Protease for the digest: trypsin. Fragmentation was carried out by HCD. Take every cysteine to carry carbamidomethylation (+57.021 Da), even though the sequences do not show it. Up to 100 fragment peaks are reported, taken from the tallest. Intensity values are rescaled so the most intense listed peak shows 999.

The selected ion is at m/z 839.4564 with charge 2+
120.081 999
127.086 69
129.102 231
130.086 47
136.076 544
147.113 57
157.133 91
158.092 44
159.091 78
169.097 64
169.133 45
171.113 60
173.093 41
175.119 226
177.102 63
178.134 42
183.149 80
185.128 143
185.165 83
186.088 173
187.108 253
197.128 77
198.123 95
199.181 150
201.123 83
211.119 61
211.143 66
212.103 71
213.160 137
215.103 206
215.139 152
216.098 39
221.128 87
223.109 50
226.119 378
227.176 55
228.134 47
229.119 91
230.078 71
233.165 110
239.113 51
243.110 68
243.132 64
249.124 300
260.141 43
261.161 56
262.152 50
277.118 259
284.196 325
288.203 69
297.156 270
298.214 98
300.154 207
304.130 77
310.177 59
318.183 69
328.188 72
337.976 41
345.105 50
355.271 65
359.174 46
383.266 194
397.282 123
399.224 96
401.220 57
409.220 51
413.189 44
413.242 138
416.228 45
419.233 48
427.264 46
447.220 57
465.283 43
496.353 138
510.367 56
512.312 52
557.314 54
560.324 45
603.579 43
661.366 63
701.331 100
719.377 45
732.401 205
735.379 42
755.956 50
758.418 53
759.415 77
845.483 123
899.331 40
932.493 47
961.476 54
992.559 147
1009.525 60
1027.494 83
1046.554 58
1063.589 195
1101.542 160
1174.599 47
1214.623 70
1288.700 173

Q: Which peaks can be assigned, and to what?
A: 175.119 y1 +R; 560.324 y5; 661.366 y6 +T; 732.401 y7 +A; 845.483 y8 +I; 992.559 y9 +F; 1063.589 y10 +A; 1288.700 y12 +PQ; 277.118 b2 +FE; 158.092 y1-NH3; 1046.554 y10-NH3; 249.124 a2; 297.156 internal-PQA; 120.081 immonium F

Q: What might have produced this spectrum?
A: FELPQAFIATAQSVR (confidence 0.90)

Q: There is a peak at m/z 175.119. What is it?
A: The peak at m/z 175.119 is y1: the last residue (R), charge 1+.

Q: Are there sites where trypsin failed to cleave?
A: It has none.

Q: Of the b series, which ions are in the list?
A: b2.